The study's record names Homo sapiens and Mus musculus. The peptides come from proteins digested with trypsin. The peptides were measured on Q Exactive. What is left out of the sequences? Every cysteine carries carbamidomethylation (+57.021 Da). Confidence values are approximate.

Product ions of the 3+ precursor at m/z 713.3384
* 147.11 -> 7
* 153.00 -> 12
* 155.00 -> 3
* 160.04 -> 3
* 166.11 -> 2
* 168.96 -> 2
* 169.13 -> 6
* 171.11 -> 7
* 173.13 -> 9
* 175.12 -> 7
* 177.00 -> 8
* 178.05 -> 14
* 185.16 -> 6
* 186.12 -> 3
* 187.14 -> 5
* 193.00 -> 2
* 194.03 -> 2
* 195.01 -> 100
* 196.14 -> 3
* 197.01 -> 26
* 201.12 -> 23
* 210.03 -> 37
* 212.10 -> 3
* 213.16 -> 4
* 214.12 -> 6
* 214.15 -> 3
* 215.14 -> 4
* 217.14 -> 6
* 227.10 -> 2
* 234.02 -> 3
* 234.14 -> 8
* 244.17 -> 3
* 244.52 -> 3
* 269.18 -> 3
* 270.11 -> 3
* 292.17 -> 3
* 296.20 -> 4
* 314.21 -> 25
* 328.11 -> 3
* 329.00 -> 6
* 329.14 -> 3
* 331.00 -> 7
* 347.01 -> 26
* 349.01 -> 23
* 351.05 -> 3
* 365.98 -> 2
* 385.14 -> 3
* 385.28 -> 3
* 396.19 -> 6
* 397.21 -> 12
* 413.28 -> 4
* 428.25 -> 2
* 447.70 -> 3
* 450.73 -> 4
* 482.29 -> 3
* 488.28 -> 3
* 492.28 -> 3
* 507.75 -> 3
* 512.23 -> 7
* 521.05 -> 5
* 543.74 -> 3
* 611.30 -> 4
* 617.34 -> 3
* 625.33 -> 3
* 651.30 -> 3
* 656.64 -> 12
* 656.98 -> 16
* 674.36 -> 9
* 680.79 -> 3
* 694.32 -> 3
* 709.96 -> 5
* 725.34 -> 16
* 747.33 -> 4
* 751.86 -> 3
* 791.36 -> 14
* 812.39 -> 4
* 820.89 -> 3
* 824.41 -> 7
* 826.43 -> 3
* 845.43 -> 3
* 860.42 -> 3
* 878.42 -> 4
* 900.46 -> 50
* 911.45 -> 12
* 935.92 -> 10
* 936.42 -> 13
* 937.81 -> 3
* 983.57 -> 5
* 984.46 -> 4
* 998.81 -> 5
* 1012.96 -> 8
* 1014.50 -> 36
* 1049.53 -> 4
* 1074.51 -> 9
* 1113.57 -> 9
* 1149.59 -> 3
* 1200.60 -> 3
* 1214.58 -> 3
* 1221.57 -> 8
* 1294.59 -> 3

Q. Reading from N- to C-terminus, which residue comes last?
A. Lysine (K)

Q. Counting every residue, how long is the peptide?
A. Residues: 18.

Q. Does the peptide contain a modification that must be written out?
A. Yes, it bears deamidation on N4.

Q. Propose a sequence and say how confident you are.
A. LGPN[Deamidated]DQYKFYSVNVDYSK
Match probability: 98%
Alternative assignments: -

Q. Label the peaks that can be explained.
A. 147.11 = y1+ | 171.11 = b2+ | 234.14 = y2+ | 397.21 = y3+ | 512.23 = y4+ | 611.30 = y5+ | 656.64 = y16+++ | 656.98 = y16+++ M+1 | 725.34 = y6+ | 812.39 = y13-NH3++ | 820.89 = y13++ | 824.41 = y7+ | 878.42 = y14++ | 911.45 = y8+ | 935.92 = y15++ | 936.42 = y15++ M+1 | 984.46 = y16++ | 1012.96 = y17++ | 1074.51 = y9+ | 1221.57 = y10+